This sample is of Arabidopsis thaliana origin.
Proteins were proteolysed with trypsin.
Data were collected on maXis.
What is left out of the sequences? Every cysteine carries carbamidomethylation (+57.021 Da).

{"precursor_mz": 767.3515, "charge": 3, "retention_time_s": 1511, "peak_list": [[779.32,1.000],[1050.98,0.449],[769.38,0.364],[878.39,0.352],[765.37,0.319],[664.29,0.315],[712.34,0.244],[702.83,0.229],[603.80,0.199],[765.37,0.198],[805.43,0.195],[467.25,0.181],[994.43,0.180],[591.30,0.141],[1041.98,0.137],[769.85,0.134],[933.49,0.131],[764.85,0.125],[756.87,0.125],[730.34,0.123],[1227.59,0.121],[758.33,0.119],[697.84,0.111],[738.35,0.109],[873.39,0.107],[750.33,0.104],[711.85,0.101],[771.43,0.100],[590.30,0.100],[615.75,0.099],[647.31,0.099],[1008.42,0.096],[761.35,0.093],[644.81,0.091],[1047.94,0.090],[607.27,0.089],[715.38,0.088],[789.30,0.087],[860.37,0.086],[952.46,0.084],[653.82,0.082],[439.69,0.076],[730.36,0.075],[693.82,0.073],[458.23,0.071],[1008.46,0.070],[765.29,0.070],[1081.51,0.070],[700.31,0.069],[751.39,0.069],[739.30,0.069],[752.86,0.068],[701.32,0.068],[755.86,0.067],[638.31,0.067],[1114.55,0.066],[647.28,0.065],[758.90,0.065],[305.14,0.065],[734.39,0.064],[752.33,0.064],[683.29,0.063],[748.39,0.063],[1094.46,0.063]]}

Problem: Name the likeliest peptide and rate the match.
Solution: AQLNQHIQTGDSEVDGSESER
Estimated confidence: very strong, 99%

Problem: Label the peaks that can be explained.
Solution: {"779.32": "y7", "1050.98": "y19^2+", "878.39": "y8", "664.29": "y6", "702.83": "b13-H2O^2+", "603.80": "b11^2+", "805.43": "b7", "467.25": "b8^2+", "994.43": "y18^2+", "1041.98": "y19-H2O^2+", "933.49": "b8", "873.39": "y16^2+", "647.31": "b12^2+", "761.35": "prec-H2O^3+", "607.27": "y5", "860.37": "y8-H2O", "439.69": "y8^2+", "739.30": "y14-H2O^2+", "752.86": "b14-NH3^2+", "638.31": "b12-H2O^2+", "1094.46": "y10"}

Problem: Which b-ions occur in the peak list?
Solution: b7, b8, b11 and b12.

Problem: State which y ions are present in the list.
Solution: y5, y6, y7, y8, y10, y16, y18 and y19.

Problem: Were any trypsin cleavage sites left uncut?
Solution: No site was missed.

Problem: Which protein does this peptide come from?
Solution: RING-type E3 ubiquitin transferase (AT9943_LOCUS14288, A0A7G2EW26), residues 171 to 191; the same sequence is also encoded elsewhere (other genes: 2).